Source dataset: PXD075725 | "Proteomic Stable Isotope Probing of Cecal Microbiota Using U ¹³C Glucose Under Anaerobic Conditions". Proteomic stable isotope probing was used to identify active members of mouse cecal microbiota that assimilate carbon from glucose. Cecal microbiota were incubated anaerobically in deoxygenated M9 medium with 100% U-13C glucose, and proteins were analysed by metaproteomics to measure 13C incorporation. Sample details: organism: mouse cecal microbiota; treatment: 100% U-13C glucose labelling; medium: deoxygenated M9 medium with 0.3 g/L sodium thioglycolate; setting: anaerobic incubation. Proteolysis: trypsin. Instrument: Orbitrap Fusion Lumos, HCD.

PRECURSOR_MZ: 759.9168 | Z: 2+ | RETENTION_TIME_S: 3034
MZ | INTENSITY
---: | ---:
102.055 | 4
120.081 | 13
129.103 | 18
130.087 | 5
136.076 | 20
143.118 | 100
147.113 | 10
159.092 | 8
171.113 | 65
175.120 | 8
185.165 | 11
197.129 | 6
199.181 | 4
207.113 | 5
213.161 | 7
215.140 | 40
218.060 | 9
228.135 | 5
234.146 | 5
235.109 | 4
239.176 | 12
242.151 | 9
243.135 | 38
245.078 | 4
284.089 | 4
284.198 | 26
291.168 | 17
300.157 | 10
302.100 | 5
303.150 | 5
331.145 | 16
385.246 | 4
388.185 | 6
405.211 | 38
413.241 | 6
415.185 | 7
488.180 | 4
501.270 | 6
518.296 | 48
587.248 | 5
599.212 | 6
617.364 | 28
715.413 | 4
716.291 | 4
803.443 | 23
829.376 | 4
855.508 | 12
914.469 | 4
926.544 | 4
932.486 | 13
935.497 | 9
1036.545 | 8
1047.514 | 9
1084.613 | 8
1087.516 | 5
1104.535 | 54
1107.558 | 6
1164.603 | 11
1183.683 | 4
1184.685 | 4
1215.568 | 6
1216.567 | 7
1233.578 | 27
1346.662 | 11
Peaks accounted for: 175.12: y1, 715.41: y7, 935.50: y9, 1036.55: y10, 1164.60: y12, 242.15: b3, 932.49: b11, 914.47: b11-H2O, 102.06: immonium E, 136.08: immonium Y
Top hit: AGIIGATGYAGAELVR
Probability correct: 90%
Alternative assignments: -
Modified residues: none
Monoisotopic mass: 1517.8202 Da
Precursor mass error: -0.8 ppm
Cleavages seen: 7 of 15
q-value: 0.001
Observed mass: 1517.819 Da
Order not shown by the fragments: A1-I3, G5-A6, G8-Y9, A10-G11, A12-V15